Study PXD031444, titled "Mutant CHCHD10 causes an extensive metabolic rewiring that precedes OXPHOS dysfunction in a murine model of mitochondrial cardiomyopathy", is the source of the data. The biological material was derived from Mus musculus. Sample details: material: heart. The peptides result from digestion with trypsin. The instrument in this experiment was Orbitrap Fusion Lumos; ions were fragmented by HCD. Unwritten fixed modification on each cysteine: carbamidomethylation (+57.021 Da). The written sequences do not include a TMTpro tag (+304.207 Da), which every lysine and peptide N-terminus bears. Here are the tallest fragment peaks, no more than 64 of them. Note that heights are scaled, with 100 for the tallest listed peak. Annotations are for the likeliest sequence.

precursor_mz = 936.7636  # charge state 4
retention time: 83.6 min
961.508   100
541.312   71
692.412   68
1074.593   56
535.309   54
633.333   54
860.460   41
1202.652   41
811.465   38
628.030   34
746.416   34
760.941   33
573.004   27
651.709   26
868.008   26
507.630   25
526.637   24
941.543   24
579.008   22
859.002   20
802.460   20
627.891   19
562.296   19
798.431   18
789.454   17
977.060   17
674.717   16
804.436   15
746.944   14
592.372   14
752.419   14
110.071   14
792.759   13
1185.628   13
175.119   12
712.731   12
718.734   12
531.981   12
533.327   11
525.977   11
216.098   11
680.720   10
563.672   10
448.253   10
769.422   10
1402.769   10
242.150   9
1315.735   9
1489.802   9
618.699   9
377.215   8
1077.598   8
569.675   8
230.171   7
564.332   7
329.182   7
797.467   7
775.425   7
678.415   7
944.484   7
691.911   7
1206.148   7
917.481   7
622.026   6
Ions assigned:
| m/z | ion |
|---|---|
| 175.119 | y1 +R |
| 377.215 | y3 +TT |
| 448.253 | y4 +A |
| 562.296 | y5 +N |
| 633.333 | y6 +A |
| 746.416 | y7 +I |
| 860.460 | y8 +N |
| 961.508 | y9 +T |
| 1074.593 | y10 +I |
| 1202.652 | y11 +Q |
| 1315.735 | y12 +L |
| 1402.769 | y13 +S |
| 1489.802 | y14 +S |
| 533.327 | b2 +LD |
| 592.372 | b5^2 +KFA |
| 627.891 | b6^2 +A |
| 692.412 | b7^2 +E |
| 760.941 | b8^2 +H |
| 507.630 | b8^3 |
| 811.465 | b9^2 +T |
| 541.312 | b9^3 |
| 868.008 | b10^2 +I |
| 579.008 | b10^3 |
| 941.543 | b11^2 +F |
| 628.030 | b11^3 |
| 977.060 | b12^2 +A |
| 651.709 | b12^3 |
| 680.720 | b13^3 +S |
| 1077.598 | b14^2 +N |
| 718.734 | b14^3 |
| 752.419 | b15^3 +T |
| 944.484 | y9-NH3 |
| 1185.628 | y11-NH3 |
| 802.460 | b9-H2O^2 |
| 859.002 | b10-H2O^2 |
| 1206.148 | b17-H2O^2 |
| 216.098 | int(NT) |
| 242.150 | int(LQ) |
| 329.182 | int(SLQ) |
| 110.071 | immonium H |
Ranking:
* LDKFAAEHTIFASNTSSLQITNIANATTR (prob. 0.99)
Theoretical neutral mass: 3743.0139 Da
Matched intensity: 75%
Bond coverage: 24 of 28
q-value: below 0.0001
Protein: Hydroxyacyl-coenzyme A dehydrogenase, mitochondrial (Hadh, Q61425)
Protein positions: 134-162
Protein's organism: Mus musculus